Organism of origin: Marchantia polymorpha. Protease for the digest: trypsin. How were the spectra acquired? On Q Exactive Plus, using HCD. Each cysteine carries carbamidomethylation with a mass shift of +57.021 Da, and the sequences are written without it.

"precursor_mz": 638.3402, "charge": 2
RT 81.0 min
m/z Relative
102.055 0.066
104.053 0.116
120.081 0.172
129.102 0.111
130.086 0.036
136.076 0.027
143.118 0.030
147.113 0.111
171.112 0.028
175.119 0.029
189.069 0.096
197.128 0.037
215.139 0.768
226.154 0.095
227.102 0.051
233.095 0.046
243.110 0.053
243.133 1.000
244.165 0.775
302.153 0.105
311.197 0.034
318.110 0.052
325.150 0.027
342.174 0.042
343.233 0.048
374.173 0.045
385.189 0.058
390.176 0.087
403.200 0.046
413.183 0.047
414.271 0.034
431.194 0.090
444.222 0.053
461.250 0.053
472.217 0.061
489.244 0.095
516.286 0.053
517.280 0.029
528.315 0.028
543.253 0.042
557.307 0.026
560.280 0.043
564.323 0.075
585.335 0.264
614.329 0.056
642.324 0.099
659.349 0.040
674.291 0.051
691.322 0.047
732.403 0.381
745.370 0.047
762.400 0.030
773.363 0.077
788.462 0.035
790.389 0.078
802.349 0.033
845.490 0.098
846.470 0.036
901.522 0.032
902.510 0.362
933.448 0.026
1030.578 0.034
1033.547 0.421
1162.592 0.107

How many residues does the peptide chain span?
Its length is 12 residues.

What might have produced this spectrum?
#1 IEMGLFGNAVPK | very high

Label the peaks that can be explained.
ion	m/z
y(1)	147.11
y(2)	244.17
y(3)	343.23
y(4)	414.27
y(5)	528.32
y(6)	585.34
y(7)	732.40
y(8)	845.49
y(9)	902.51
y(10)	1033.55
y(10)++	517.28
y(11)	1162.59
b(2)	243.13
b(3)	374.17
b(4)	431.19
b(9)	933.45
y(1)-H2O	129.10
y(1)-NH3	130.09
y(2)-H2O	226.15
b(4)-H2O	413.18
a(2)	215.14
a(4)	403.20
int GL-CO	143.12
int GL	171.11
int MG	189.07
int VP	197.13
int GNA	243.11
int MGL	302.15
int EMG	318.11
int GNAV	342.17
int FGNA	390.18
Imm-E	102.06
Imm-M	104.05
Imm-F	120.08

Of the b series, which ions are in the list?
b2, b3, b4 and b9.

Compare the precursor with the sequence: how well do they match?
The m/z should be 638.3419 in theory, so the error is -2.7 ppm.

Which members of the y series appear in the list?
y1, y2, y3, y4, y5, y6, y7, y8, y9, y10 and y11.

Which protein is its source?
Peptidyl-prolyl cis-trans isomerase (AXG93_3040s1290, A0A176W179), residues 83 to 94; the same sequence is also encoded elsewhere (other genes: 1).